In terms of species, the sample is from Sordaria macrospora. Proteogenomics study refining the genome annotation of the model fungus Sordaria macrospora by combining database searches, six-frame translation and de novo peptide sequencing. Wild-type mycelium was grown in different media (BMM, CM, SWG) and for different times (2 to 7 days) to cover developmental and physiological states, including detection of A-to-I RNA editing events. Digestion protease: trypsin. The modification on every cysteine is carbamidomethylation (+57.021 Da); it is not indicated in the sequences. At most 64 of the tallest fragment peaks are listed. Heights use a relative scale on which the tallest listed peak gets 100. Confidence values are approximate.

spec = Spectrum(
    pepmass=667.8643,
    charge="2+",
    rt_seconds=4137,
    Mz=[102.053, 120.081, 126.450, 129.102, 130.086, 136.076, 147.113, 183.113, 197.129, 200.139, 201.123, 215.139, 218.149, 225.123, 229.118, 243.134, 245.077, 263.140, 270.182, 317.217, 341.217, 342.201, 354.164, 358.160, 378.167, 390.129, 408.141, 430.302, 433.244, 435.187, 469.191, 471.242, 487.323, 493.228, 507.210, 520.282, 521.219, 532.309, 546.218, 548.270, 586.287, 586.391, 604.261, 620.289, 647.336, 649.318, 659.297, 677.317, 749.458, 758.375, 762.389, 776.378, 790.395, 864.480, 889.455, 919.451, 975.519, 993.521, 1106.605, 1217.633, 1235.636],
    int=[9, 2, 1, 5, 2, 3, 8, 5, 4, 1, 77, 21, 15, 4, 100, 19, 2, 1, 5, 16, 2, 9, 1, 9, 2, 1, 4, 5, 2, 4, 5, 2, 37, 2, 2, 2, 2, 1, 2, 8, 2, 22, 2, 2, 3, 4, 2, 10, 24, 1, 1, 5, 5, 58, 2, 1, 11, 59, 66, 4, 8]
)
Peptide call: VELEDYVGLVAK
Est. probability: 99%
Lower-ranked matches: none found
Modifications: none
Theoretical neutral mass: 1333.7129 Da
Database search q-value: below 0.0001
Taxon: Sordaria macrospora
Fragment annotation: y1-H2O 129.102, y1-NH3 130.086, Imm-Y 136.076, y1 147.113, y2-H2O 200.139, a2 201.123, int. EL-CO 215.139, y2 218.149, int. EL-H2O 225.123, b2 229.118, int. EL 243.134, int. ED 245.077, int. YV 263.140, int. VGL 270.182, y3 317.217, int. GLVA 341.217, b3 342.201, int. LED 358.160, int. DYV 378.167, int. EDY-H2O 390.129, int. EDY 408.141, y4 430.302, int. YVGL 433.244, int. DYVG 435.187, b4 471.242, y5 487.323, int. EDYV 507.210, int. LEDY 521.219, y6 586.391, y7 749.458, y8 864.480, y9-H2O 975.519, y9 993.521, y10 1106.605, y11-H2O 1217.633, y11 1235.636